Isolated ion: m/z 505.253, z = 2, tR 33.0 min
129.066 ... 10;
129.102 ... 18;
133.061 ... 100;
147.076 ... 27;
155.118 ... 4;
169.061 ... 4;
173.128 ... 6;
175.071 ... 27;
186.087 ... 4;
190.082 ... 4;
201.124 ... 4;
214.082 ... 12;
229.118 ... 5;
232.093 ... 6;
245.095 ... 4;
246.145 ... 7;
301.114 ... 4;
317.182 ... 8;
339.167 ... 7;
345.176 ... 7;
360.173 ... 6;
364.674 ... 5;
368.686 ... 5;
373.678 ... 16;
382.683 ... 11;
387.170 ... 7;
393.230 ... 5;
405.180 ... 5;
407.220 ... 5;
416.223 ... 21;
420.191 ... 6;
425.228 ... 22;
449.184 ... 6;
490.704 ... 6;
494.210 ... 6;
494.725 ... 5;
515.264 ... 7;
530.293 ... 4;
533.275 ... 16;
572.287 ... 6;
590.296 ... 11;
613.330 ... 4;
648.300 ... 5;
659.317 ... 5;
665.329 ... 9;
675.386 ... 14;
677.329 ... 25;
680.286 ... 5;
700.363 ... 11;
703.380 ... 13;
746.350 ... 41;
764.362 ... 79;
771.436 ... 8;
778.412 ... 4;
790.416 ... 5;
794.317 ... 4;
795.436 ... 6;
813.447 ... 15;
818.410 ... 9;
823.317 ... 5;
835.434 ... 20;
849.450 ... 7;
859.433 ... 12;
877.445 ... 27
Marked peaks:
  133.061 y1 +N
  246.145 y2 +L
  665.329 y6
  778.412 y7 +L
  835.434 y8 +G
  175.071 b2 +SS
  232.093 b3 +G
  345.176 b4 +L
  530.293 b6 +KG
  677.329 b7 +M[Oxidation]
  339.167 b7++
  764.362 b8 +S
  382.683 b8++
  877.445 b9 +L
  229.118 y2-NH3
  648.300 y6-NH3
  771.436 y8-CH4SO
  818.410 y8-NH3
  214.082 b3-H2O
  613.330 b7-CH4SO
  659.317 b7-H2O
  700.363 b8-CH4SO
  746.350 b8-H2O
  373.678 b8-H2O++
  813.447 b9-CH4SO
  859.433 b9-H2O
  147.076 a2
  317.182 a4
  849.450 a9
  173.128 internal-SL-CO
  201.124 internal-SL
  405.180 internal-GM[Oxidation]SL
  420.191 internal-KGM[Oxidation]S
Match: SSGLKGM[Oxidation]SLN (99%)
Modified residues: oxidation on M7; Theoretical neutral mass: 1008.4910 Da; Matched intensity: 69%; Backbone bonds with an ion: 7 of 9; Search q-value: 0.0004; Residues whose order the peaks leave open: K5-G6

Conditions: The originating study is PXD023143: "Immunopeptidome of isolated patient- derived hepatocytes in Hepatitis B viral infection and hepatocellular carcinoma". Organism: Homo sapiens. Sample details: extract: HLA-I bound peptides (immunoprecipitation). Protease: none. Data were collected with HCD fragmentation on Orbitrap Fusion Lumos.